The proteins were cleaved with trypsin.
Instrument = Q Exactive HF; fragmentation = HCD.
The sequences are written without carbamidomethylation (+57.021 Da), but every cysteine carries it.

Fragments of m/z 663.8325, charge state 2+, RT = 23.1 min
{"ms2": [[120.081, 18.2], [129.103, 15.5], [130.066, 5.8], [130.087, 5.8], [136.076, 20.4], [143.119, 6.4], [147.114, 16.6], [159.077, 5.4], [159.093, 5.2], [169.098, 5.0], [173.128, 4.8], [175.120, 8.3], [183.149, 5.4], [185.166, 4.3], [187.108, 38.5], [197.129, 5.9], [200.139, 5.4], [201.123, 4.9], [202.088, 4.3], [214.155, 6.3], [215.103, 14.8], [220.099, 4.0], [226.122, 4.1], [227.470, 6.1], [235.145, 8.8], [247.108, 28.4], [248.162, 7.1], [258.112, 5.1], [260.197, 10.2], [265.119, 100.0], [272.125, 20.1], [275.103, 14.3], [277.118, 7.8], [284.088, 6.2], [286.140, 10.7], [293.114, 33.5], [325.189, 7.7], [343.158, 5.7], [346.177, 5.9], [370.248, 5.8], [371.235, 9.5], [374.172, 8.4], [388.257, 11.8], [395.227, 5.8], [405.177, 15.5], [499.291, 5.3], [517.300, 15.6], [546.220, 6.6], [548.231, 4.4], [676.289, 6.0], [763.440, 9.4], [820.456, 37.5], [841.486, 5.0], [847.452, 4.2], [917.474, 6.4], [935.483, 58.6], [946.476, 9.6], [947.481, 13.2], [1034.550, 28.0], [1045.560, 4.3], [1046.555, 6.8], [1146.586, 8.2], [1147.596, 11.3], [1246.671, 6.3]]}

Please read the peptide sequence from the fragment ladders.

The precursor ion at m/z 663.8325 carries charge 2+, so its neutral mass is 1325.650 Da.

Beginning at water plus a proton (19.018), read the y ions from the C-terminus:
y1 147.114: +128.096 = K
y2 260.197: +113.083 = L/I
y3 388.257: +128.060 = Q
y4 517.300: +129.043 = E
y6 763.440: +246.140 = possibly F + V
y7 820.456: +57.016 = G
y8 935.483: +115.027 = D
y9 1034.550: +99.067 = V
Delta (MH+ - last y): 292.11 = possibly E + Y

So far the sequence reads [gap 292.11]VDG[gap 246.140]EQLK, with masses in place of the unread parts. L = Leu or Ile.

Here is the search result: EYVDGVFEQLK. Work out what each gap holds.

292.11 Da is EY, whose residues add up to 292.106.
246.140 Da is VF, whose residues add up to 246.137.
The peptide's calculated mass is 1325.650 Da.

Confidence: confident
Fragment matches: imm. F at 120.081; y1-H2O+ at 129.103; y1-NH3+ at 130.087; imm. Y at 136.076; y1+ at 147.114; int. VD-CO at 187.108; int. VD at 215.103; y2+ at 260.197; a2+ at 265.119; int. VDG at 272.125; b2-H2O+ at 275.103; int. FE at 277.118; b2+ at 293.114; y3-H2O+ at 370.248; y3-NH3+ at 371.235; b3-H2O+ at 374.172; y3+ at 388.257; int. FEQ at 405.177; y4-H2O+ at 499.291; y4+ at 517.300; b5-H2O+ at 546.220; y6+ at 763.440; y7+ at 820.456; y8-H2O+ at 917.474; y8+ at 935.483; y9+ at 1034.550